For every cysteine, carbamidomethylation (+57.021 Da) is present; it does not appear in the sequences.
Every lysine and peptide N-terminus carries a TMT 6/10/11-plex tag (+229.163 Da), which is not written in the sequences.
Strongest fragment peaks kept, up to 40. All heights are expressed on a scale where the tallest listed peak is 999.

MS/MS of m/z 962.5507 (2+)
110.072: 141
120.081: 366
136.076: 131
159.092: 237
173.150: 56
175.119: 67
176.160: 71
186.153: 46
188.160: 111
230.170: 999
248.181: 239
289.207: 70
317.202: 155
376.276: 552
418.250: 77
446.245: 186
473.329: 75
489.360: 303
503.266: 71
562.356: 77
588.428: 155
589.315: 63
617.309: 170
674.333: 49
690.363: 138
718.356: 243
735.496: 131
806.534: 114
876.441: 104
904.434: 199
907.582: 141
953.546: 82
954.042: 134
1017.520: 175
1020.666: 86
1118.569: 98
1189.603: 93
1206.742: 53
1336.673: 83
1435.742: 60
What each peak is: [(120.081, "imm. F"), (159.092, "imm. W"), (230.170, "intact tag"), (289.207, "a1"), (317.202, "b1"), (376.276, "y1"), (418.250, "a2"), (446.245, "b2"), (489.360, "y2"), (503.266, "b3"), (588.428, "y3"), (589.315, "a4"), (617.309, "b4"), (690.363, "a5"), (718.356, "b5"), (735.496, "y4"), (806.534, "y5"), (876.441, "a6"), (904.434, "b6"), (907.582, "y6"), (953.546, "parent-H2O++"), (954.042, "parent-NH3++"), (1017.520, "b7"), (1020.666, "y7"), (1118.569, "b8"), (1189.603, "b9"), (1206.742, "y8"), (1336.673, "b10"), (1435.742, "b11")]
Leading candidate: SQ[Deamidated]GNTWLTAFVLK
Confidence in the match: very strong
Modifications: deamidation on Q2
Molecular formula: C84[13C]8H144N18[15N]2O24
Calculated mass: 1923.0871 Da
Matched intensity: 83%
Backbone bonds with an ion: 12 of 12
Protein: Pregnancy zone protein (LOC506828, F1MJK3)
Protein positions: 1050-1062
Stretches of unproven order: none

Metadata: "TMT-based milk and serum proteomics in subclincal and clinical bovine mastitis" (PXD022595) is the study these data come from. Sample from Bos taurus. Proteolysis was carried out with trypsin. Run on Q Exactive.